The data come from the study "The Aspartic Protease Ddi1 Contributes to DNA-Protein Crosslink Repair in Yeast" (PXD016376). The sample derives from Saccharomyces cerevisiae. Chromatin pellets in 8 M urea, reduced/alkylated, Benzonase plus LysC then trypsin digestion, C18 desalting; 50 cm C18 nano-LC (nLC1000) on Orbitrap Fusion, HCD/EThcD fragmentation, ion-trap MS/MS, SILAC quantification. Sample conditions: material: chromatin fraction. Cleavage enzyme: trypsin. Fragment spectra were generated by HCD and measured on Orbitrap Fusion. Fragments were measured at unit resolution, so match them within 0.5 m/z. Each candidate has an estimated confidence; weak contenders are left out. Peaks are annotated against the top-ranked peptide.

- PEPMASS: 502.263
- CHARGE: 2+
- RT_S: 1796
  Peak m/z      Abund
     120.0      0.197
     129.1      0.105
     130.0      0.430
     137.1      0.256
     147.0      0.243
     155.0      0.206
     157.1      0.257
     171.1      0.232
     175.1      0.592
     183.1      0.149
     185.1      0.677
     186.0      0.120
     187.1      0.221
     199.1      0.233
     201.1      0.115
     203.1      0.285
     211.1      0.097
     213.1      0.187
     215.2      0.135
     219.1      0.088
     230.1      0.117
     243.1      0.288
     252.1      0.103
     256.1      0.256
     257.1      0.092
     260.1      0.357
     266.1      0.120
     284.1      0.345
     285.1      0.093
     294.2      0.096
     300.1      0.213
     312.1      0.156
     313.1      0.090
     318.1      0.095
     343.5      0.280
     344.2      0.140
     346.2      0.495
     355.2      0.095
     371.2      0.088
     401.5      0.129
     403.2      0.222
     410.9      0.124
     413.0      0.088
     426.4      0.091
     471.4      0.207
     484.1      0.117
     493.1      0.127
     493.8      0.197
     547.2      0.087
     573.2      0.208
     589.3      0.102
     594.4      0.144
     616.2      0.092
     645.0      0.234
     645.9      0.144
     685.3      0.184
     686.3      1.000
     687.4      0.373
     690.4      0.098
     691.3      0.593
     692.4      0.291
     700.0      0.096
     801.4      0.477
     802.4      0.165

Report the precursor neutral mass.
M = (m/z − 1.00728) × 2 = 1002.511 Da.

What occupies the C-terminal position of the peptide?
Lysine [K].

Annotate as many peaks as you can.
155.0 is y1 +K[Label:13C(6)15N(2)] | 256.1 is y2 +T | 403.2 is y3 +F | 589.3 is y5 +SV | 686.3 is y6 +P | 801.4 is y7 +D | 203.1 is b2 +TT | 318.1 is b3 +D | 137.1 is y1-H2O | 185.1 is b2-H2O | 300.1 is b3-H2O | 484.1 is b5-H2O | 175.1 is a2 | 120.0 is imm. F | 687.4 is y6 isotope | 802.4 is y7 isotope

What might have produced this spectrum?
TTDPSVFTK[Label:13C(6)15N(2)] (confidence 0.99)

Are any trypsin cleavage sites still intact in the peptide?
No.